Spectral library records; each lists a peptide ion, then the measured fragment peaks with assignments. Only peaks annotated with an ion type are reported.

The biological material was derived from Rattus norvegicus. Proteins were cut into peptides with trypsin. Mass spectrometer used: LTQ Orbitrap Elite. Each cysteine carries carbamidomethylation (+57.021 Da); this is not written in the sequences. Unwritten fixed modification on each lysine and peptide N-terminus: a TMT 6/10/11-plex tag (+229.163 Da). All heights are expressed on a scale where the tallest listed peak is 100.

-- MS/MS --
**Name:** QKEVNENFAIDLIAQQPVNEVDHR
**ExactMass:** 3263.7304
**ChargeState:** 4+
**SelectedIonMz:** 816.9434
mass_to_charge=101.07, intensity=10, assignment=imm. Q
mass_to_charge=110.07, intensity=4, assignment=imm. H
mass_to_charge=120.08, intensity=10, assignment=imm. F
mass_to_charge=157.13, intensity=2, assignment=internal AI-CO
mass_to_charge=169.13, intensity=6, assignment=internal PV-CO
mass_to_charge=175.12, intensity=11, assignment=y1
mass_to_charge=185.13, intensity=3, assignment=internal AI
mass_to_charge=197.13, intensity=2, assignment=internal PV
mass_to_charge=200.10, intensity=7, assignment=internal AQ
mass_to_charge=201.12, intensity=2, assignment=internal EV-CO
mass_to_charge=229.12, intensity=5, assignment=internal EV
mass_to_charge=230.17, intensity=8, assignment=intact tag
mass_to_charge=244.09, intensity=2, assignment=internal NE
mass_to_charge=257.12, intensity=3, assignment=y6^3
mass_to_charge=294.17, intensity=2, assignment=y2-H2O
mass_to_charge=295.15, intensity=2, assignment=y2-NH3
mass_to_charge=300.16, intensity=4, assignment=internal AID
mass_to_charge=311.17, intensity=2, assignment=internal PVN
mass_to_charge=312.18, intensity=53, assignment=y2
mass_to_charge=328.16, intensity=2, assignment=y5^2
mass_to_charge=342.20, intensity=3, assignment=internal IDL
mass_to_charge=358.23, intensity=2, assignment=b1
mass_to_charge=422.77, intensity=3, assignment=b3^2
mass_to_charge=427.20, intensity=3, assignment=y3
mass_to_charge=440.21, intensity=3, assignment=internal PVNE
mass_to_charge=447.22, intensity=1, assignment=internal FAID
mass_to_charge=472.30, intensity=3, assignment=b4^2
mass_to_charge=483.24, intensity=4, assignment=y8^2
mass_to_charge=526.27, intensity=4, assignment=y4
mass_to_charge=529.32, intensity=4, assignment=b5^2
mass_to_charge=538.27, intensity=2, assignment=y9-H2O^2
mass_to_charge=593.84, intensity=10, assignment=b6^2
mass_to_charge=650.87, intensity=32, assignment=b7^2
mass_to_charge=654.31, intensity=1, assignment=internal PVNEVD
mass_to_charge=655.31, intensity=4, assignment=y5
mass_to_charge=715.89, intensity=1, assignment=b8-NH3^2
mass_to_charge=724.40, intensity=32, assignment=b8^2
mass_to_charge=750.91, intensity=1, assignment=b9-H2O^2
mass_to_charge=751.41, intensity=5, assignment=b9-NH3^2
mass_to_charge=752.33, intensity=2, assignment=y6-NH3
mass_to_charge=759.92, intensity=47, assignment=b9^2
mass_to_charge=769.36, intensity=9, assignment=y6
mass_to_charge=844.53, intensity=1, assignment=b3
mass_to_charge=864.97, intensity=3, assignment=b11-H2O^2
mass_to_charge=865.46, intensity=7, assignment=b11-NH3^2
mass_to_charge=868.43, intensity=4, assignment=y7
mass_to_charge=873.97, intensity=100, assignment=b11^2
mass_to_charge=922.01, intensity=1, assignment=b12-NH3^2
mass_to_charge=930.52, intensity=17, assignment=b12^2
mass_to_charge=943.60, intensity=1, assignment=b4
mass_to_charge=947.47, intensity=2, assignment=y8-H2O
mass_to_charge=948.46, intensity=3, assignment=y8-NH3
mass_to_charge=965.48, intensity=43, assignment=y8
mass_to_charge=987.06, intensity=3, assignment=b13^2
mass_to_charge=1022.58, intensity=1, assignment=b14^2
mass_to_charge=1076.52, intensity=4, assignment=y9-NH3
mass_to_charge=1093.54, intensity=6, assignment=y9
mass_to_charge=1186.68, intensity=1, assignment=b6
mass_to_charge=1204.58, intensity=3, assignment=y10-NH3
mass_to_charge=1221.60, intensity=4, assignment=y10
mass_to_charge=1275.61, intensity=2, assignment=y11-NH3
mass_to_charge=1292.63, intensity=8, assignment=y11
mass_to_charge=1300.73, intensity=1, assignment=b7
mass_to_charge=1518.82, intensity=2, assignment=b9
Probability: 99%

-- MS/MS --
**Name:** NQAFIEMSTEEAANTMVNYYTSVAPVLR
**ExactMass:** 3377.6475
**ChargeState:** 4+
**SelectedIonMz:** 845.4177
mass_to_charge=101.07, intensity=29, assignment=imm. Q
mass_to_charge=102.05, intensity=20, assignment=imm. E
mass_to_charge=104.05, intensity=29, assignment=imm. M
mass_to_charge=120.08, intensity=100, assignment=imm. F
mass_to_charge=136.08, intensity=75, assignment=imm. Y
mass_to_charge=175.12, intensity=88, assignment=y1
mass_to_charge=197.13, intensity=21, assignment=internal PV
mass_to_charge=216.10, intensity=20, assignment=internal NT
mass_to_charge=230.17, intensity=60, assignment=intact tag
mass_to_charge=259.09, intensity=13, assignment=internal EE
mass_to_charge=358.17, intensity=80, assignment=internal AANT
mass_to_charge=484.32, intensity=36, assignment=y4
mass_to_charge=543.31, intensity=26, assignment=b3
mass_to_charge=555.36, intensity=38, assignment=y5
mass_to_charge=654.43, intensity=22, assignment=y6
mass_to_charge=690.37, intensity=68, assignment=b4
mass_to_charge=741.47, intensity=32, assignment=y7
mass_to_charge=803.46, intensity=46, assignment=b5
mass_to_charge=824.50, intensity=21, assignment=y8-H2O
mass_to_charge=842.51, intensity=52, assignment=y8
mass_to_charge=932.50, intensity=80, assignment=b6
mass_to_charge=1005.58, intensity=36, assignment=y9
mass_to_charge=1063.55, intensity=23, assignment=b7
mass_to_charge=1168.64, intensity=23, assignment=y10
mass_to_charge=1282.69, intensity=29, assignment=y11
Probability: 99%

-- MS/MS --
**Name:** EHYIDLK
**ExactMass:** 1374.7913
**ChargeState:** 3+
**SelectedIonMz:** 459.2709
mass_to_charge=110.07, intensity=13, assignment=imm. H
mass_to_charge=136.08, intensity=100, assignment=imm. Y
mass_to_charge=201.12, intensity=3, assignment=internal ID-CO
mass_to_charge=229.12, intensity=1, assignment=internal ID
mass_to_charge=230.17, intensity=20, assignment=intact tag
mass_to_charge=248.64, intensity=15, assignment=b2^2
mass_to_charge=330.17, intensity=6, assignment=b3^2
mass_to_charge=331.22, intensity=5, assignment=a1
mass_to_charge=359.21, intensity=29, assignment=b1
mass_to_charge=376.28, intensity=28, assignment=y1
mass_to_charge=444.23, intensity=4, assignment=b5^2
mass_to_charge=468.28, intensity=18, assignment=a2
mass_to_charge=489.36, intensity=30, assignment=y2
mass_to_charge=496.27, intensity=88, assignment=b2
mass_to_charge=586.38, intensity=2, assignment=y3-H2O
mass_to_charge=604.39, intensity=41, assignment=y3
mass_to_charge=631.34, intensity=7, assignment=a3
mass_to_charge=659.33, intensity=14, assignment=b3
mass_to_charge=717.47, intensity=10, assignment=y4
mass_to_charge=880.53, intensity=1, assignment=y5
mass_to_charge=887.45, intensity=2, assignment=b5
Probability: 99%